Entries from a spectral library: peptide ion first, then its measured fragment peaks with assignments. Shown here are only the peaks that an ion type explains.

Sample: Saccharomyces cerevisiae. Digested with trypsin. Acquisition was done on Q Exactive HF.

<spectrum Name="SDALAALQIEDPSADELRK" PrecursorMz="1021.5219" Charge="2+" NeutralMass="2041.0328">
<mz>915.489 274.103 300.155 1272.639 440.214 242.150 545.340 256.165 529.262 458.225 185.128 511.249 387.187 898.470 897.477 1383.682 1400.710 416.298 1159.554 642.347 1513.785 501.267 157.133 1031.522 327.203 1030.518 369.176 614.347 1584.832 818.441 313.187 245.077</mz>
<rel_int>100 29 16 13 13 11 11 11 11 10 10 9 9 9 9 8 8 8 7 5 5 4 4 4 3 3 3 3 3 3 3 3</rel_int>
<assignment>"y8" "b3" "internal DAL" "y11" "b5-H2O" "internal LQ" "y4" "internal ALA" "b6" "b5" "internal AL" "b6-H2O" "b4" "y8-NH3" "y8-H2O" "y12-NH3" "y12" "y3" "y10" "b7" "y13" "a6" "internal AL-CO" "y9 13C" "internal ALAA" "y9" "b4-H2O" "a7" "y14" "y7" "internal ALQ" "internal ED"</assignment>
</spectrum>
Est. probability: 99%

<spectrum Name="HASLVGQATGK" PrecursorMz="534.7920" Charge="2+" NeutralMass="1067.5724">
<mz>110.072 209.103 181.108 129.102 86.097 84.081 204.134 305.182 147.113 409.219 508.287 561.298 376.218 186.087 296.135 285.155 101.071 391.208 660.367 201.123 693.367 257.124 565.309 358.208 173.128 860.480 278.125 675.358 74.061 487.249 159.076 480.291 300.191</mz>
<rel_int>100 37 27 16 15 14 13 12 10 7 6 6 6 6 5 5 4 4 4 4 4 4 3 2 2 2 2 1 1 1 1 1 1</rel_int>
<assignment>"Imm-H" "b2" "a2" "y1-H2O" "Imm-L/I" "Imm-K-NH3" "y2" "y3" "y1" "b4" "b5" "y6" "y4" "internal GQ" "b3" "internal VGQ" "Imm-Q" "b4-H2O" "y7" "internal SL" "b7" "internal GQA" "b6" "y4-H2O" "internal SL-CO" "y9" "b3-H2O" "b7-H2O" "Imm-T" "y5-NH3" "internal AS" "a5" "internal SLV"</assignment>
</spectrum>
Est. probability: 99%

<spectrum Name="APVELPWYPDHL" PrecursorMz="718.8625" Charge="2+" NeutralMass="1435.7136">
<mz>481.240 326.171 269.160 169.097 284.139 197.128 141.102 110.072 397.208 463.231 644.304 350.145 268.166 250.154 256.144 213.087 927.432 439.254 447.202 136.076 369.212 384.186 159.092 201.123 253.093 229.118 211.144 183.149 243.134 513.207 342.202 796.338 626.289 830.381</mz>
<rel_int>100 76 75 71 65 59 53 52 46 39 36 32 32 28 24 24 23 22 20 20 18 18 18 16 9 9 9 9 8 7 7 7 6 5</rel_int>
<assignment>"y4" "internal PVE" "y2" "b2" "internal PW" "internal PV" "a2" "Imm-H" "b4" "y4-H2O" "y5" "internal PDH" "b3" "b3-H2O" "internal PW-CO" "internal PD" "y7" "internal PVEL" "internal PWY" "Imm-Y" "a4" "y3" "Imm-W" "internal VE-CO" "internal DH" "internal VE" "internal LP" "internal LP-CO" "internal EL" "internal YPDH" "internal VEL" "internal PWYPDH" "y5-H2O" "y6"</assignment>
</spectrum>
Est. probability: 99%